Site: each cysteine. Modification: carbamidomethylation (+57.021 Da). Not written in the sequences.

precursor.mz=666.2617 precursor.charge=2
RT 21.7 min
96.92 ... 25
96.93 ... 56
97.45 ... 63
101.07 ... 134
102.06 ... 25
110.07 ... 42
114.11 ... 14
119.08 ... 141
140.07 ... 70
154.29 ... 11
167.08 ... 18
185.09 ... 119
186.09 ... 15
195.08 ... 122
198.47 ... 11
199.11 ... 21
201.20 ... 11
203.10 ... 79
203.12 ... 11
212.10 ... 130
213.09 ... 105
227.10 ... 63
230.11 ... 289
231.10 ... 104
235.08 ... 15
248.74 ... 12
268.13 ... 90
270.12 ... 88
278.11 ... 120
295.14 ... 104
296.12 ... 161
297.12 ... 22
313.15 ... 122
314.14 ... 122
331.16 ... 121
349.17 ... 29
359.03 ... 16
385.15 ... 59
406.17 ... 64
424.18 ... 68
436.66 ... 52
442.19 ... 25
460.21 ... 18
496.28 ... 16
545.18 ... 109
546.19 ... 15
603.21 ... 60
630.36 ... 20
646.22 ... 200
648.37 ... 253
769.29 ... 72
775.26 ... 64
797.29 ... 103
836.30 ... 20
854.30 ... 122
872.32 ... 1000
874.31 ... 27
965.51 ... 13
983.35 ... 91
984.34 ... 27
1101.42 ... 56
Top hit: ETTQPETCDGHG - high, 99%
Formula: C51H78N16O24S
Monoisotopic mass: 1330.5096 Da
Matched intensity: 63%
Bond coverage: 7 of 11
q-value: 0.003
Taxon: Mus musculus
Precursor neutral mass: 1330.509 Da
Peptide ends: one end was not made by the enzyme
Residues whose order the peaks leave open: E1-T2, T3-Q4, G10-G12
Peak assignments:
- 101.07: immonium Q
- 102.06: a1
- 110.07: immonium H
- 199.11: PE-CO internal
- 203.10: a2
- 212.10: TQ-H2O internal
- 213.09: b2-H2O
- 227.10: PE internal
- 230.11: TQ internal
- 231.10: b2
- 270.12: y3
- 313.15: TTQ-H2O internal
- 314.14: b3-H2O
- 331.16: TTQ internal
- 385.15: y4
- 436.66: y8++
- 442.19: b4-H2O
- 460.21: b4
- 545.18: y5
- 603.21: PETCD internal
- 646.22: y6
- 775.26: y7
- 854.30: y8-H2O
- 872.32: y8
- 983.35: y9-NH3
- 1101.42: y10

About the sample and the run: Source species: Mus musculus. Sample conditions: material: whole brain lysate immunoprecipitate; treatment: anti-Gαo IP, GDP; dose: 100 µM nucleotide; extract: gel plug in-gel tryptic digest. The proteins underwent trypsin digestion. These are HCD spectra acquired on Q Exactive Plus.